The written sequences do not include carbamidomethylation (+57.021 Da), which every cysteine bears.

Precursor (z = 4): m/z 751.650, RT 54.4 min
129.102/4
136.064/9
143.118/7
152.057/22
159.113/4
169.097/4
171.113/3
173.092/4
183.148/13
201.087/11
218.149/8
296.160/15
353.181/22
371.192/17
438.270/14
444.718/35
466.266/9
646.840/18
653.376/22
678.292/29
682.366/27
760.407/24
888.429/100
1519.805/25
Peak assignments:
* 218.149 = y2 +AK
* 678.292 = y6
* 888.429 = y8 +PL
* 444.718 = y8^2+
* 201.087 = b2 +EA
* 371.192 = b4 +LG
* 129.102 = y1-H2O
* 296.160 = b3-H2O
* 353.181 = b4-H2O
* 466.266 = b5-H2O
* 173.092 = a2
* 143.118 = LG-CO internal
* 169.097 = PA internal
* 171.113 = LG internal
Suggested sequence: EALGIPAAASFKHVSPAGAAVGIPLSEDEAK
Posterior probability: 60%
Other possibilities: something unlisted [40%]
Measured neutral mass: 3002.571 Da

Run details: Origin (species): Homo sapiens. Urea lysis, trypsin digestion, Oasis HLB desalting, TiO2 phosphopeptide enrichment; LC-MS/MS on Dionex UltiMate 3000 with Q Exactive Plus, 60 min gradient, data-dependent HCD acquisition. Experimental condition: material: cancer cell line. Digestion enzyme: trypsin. Acquisition instrument: Q Exactive Plus.